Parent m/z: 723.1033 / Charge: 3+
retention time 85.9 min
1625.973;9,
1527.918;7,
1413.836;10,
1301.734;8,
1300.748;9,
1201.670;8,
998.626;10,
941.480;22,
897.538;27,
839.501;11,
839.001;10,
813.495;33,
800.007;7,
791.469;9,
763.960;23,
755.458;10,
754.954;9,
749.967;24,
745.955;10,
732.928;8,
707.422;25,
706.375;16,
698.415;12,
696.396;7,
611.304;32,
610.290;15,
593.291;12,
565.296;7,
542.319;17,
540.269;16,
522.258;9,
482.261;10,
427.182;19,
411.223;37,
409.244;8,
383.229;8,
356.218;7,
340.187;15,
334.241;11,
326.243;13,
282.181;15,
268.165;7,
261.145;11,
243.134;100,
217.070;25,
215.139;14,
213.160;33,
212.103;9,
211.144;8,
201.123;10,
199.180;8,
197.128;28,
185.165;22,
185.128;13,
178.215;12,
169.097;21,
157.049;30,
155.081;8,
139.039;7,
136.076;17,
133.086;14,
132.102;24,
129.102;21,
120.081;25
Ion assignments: y1 = 132.102, y2 = 261.145, b2 = 213.160, b3 = 326.243, b5 = 542.319, b9 = 998.626, b13 = 1413.836, b13^2+ = 707.422, b14^2+ = 763.960, b15 = 1625.973, b15^2+ = 813.495, b17^2+ = 897.538, y2-18 = 243.134, y3-18 = 356.218, b13-18^2+ = 698.415, b14-18^2+ = 754.954, a2 = 185.165, int VPA = 268.165, int PAL = 282.181, int PALE = 411.223, b14-18^2+ isotope = 755.458
Match: VLLSEKKISSIQSIVPALEI
Match probability: 99%
Monoisotopic mass: 2166.2875 Da | Precursor error: +0.3 ppm | Cleavages seen: 10 of 19 | Organism: Homo sapiens | Observed mass: 2166.288 Da | Stretches of unproven order: V1-L2, S4-E5, K6-S9, S10-S13, P16-A17

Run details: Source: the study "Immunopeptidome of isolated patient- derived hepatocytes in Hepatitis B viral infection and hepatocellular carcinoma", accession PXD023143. Taxon: Homo sapiens. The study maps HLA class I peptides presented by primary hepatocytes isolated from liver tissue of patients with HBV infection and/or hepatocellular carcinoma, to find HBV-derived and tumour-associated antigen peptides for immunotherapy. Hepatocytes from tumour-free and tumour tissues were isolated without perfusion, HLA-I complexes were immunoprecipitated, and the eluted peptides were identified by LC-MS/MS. Sample conditions: extract: HLA-I bound peptides (immunoprecipitation). Digestion enzyme: none used. Instrument: Orbitrap Fusion Lumos, HCD.